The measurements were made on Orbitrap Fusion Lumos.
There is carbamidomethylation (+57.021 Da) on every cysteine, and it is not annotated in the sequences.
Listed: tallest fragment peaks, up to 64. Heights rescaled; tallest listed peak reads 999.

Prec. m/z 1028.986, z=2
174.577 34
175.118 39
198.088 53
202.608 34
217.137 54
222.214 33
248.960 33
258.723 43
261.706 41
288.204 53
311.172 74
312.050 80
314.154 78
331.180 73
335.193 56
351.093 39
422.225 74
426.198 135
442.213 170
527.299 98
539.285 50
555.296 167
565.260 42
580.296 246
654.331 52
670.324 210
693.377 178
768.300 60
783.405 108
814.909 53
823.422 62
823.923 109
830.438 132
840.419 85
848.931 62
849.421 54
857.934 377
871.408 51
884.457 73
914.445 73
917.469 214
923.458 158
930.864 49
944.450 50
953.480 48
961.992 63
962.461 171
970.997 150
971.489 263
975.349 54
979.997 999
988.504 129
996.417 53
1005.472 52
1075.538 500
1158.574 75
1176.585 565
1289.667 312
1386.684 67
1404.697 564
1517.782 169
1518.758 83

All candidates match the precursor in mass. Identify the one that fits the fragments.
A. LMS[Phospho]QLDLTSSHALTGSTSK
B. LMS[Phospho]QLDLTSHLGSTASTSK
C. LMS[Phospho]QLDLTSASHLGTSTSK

(C)

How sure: firm, 99%
Assigned peaks:
335.193,y3
422.225,y4
580.296,y6
693.377,y7
830.438,y8
917.469,y9
988.504,y10
1075.538,y11
1176.585,y12
1289.667,y13
1404.697,y14
1517.782,y15
823.422,y16^2
768.300,b6
1158.574,y12-18
1386.684,y14-18
814.909,y16-17^2
857.934,y17-98^2
923.458,y18-98^2
314.154,b3-98
442.213,b4-98
555.296,b5-98
670.324,b6-98
783.405,b7-98
884.457,b8-98
971.489,b9-98
217.137,a2
979.997,prec-98^2
823.923,y16^2 13C